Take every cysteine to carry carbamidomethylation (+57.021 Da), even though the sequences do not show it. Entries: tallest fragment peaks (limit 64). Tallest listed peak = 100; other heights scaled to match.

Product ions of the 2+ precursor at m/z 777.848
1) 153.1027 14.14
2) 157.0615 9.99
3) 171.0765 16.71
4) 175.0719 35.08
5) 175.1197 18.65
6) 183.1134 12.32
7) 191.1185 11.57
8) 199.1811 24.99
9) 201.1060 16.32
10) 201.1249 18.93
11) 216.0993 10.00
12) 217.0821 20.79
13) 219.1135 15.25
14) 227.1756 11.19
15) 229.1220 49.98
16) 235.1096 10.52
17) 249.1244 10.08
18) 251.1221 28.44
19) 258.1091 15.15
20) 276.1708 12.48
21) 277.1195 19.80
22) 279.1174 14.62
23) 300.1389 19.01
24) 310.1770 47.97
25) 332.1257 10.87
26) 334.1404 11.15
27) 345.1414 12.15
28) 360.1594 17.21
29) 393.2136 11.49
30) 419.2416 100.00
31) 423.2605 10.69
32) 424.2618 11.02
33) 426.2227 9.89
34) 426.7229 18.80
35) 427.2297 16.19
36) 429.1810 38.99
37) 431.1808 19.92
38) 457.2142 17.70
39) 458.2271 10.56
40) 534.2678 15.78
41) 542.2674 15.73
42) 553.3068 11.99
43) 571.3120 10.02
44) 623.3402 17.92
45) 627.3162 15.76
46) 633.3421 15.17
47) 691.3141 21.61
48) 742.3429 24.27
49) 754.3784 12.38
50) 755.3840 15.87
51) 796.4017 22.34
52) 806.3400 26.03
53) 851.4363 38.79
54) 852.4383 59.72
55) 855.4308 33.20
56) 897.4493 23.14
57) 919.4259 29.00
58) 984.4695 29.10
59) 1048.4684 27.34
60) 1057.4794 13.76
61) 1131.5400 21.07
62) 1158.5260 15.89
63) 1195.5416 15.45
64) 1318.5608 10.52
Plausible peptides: {"LDMFELDSFM[Oxidation]YK": 0.99}
Modifications: oxidation on M10
Matched intensity: 31%
Bond coverage: 8 of 11
Measured neutral mass: 1553.681 Da
Order taken from the database: L1-D2, S8-F9, Y11-K12
Ion assignments: 310.1770 [y2], 457.2142 [y3], 691.3141 [y5], 806.3400 [y6], 919.4259 [y7], 1048.4684 [y8], 1195.5416 [y9], 229.1220 [b2], 360.1594 [b3], 393.2136 [y3-CH4SO], 627.3162 [y5-CH4SO], 742.3429 [y6-CH4SO], 855.4308 [y7-CH4SO], 984.4695 [y8-CH4SO], 1131.5400 [y9-CH4SO], 201.1249 [a2]

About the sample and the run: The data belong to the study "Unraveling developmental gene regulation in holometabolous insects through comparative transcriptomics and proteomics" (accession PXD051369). The origin of the sample is Bombyx mori. Sample details: material: whole animal; time: pupa, day 3 post-pupation; stage: pupa. Digestion was done with trypsin. The fragmentation method was HCD, and the measurements were made on Orbitrap Exploris 480.